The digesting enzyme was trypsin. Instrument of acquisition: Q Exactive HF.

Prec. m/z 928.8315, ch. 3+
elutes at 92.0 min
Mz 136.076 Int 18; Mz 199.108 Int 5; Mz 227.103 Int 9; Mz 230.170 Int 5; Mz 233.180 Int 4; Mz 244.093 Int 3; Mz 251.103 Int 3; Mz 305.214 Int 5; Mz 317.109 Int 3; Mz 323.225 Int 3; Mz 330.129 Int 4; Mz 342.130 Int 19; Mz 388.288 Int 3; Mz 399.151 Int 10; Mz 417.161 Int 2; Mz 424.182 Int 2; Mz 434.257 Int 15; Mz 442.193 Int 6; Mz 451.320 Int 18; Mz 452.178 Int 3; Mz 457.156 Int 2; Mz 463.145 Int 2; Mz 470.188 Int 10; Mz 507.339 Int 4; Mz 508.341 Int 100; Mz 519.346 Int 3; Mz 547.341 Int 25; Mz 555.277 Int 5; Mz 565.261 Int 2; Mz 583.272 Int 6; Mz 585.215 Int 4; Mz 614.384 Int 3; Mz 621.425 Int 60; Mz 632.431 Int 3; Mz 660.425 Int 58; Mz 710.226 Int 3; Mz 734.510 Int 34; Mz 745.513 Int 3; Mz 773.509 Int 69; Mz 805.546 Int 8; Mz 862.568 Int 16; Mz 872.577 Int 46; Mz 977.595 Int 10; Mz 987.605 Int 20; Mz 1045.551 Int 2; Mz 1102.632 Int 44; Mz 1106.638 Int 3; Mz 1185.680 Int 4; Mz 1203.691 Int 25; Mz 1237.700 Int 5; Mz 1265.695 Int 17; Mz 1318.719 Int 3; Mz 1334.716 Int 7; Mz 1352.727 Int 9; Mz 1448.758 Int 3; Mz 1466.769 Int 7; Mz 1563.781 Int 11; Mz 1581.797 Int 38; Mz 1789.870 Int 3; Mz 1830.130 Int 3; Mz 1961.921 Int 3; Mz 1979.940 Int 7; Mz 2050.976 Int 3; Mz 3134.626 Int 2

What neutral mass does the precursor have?
By the relation M = (m/z − 1.00728) × 3, M is 2783.473 Da.

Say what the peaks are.
451.32 y(1) +K[+304.2071]
508.34 y(2) +G
621.43 y(3) +L
734.51 y(4) +L
805.55 y(5) +A
862.57 y(6) +G
977.60 y(7) +D
1106.64 y(8) +E
1203.69 y(9) +P
1318.72 y(10) +D
434.26 b(1) +[+304.2071]-E
547.34 b(2) +I
660.43 b(3) +I
773.51 b(4) +L
872.58 b(5) +V
987.61 b(6) +D
1102.63 b(7) +D
1265.70 b(8) +Y
1352.73 b(9) +S
1466.77 b(10) +N
1581.80 b(11) +D
1979.94 b(15)
2050.98 b(16) +A
1185.68 y(9)-H2O
1334.72 b(9)-H2O
1448.76 b(10)-H2O
1563.78 b(11)-H2O
1789.87 b(13)-H2O
1961.92 b(15)-H2O
519.35 a(2)
632.43 a(3)
745.51 a(4)
1237.70 a(8)
199.11 PE-CO internal
227.10 PE internal
244.09 DGA internal
251.10 YS internal
317.11 SND internal
330.13 VDD internal
342.13 DPE internal
399.15 PEDG internal
457.16 DPED internal
470.19 PEDGA internal
583.27 PEDGAL internal
136.08 imm Y
305.21 intact tag

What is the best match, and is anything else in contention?
[+304.2071]-EIILVDDYSNDPEDGALLGK[+304.2071] (secure)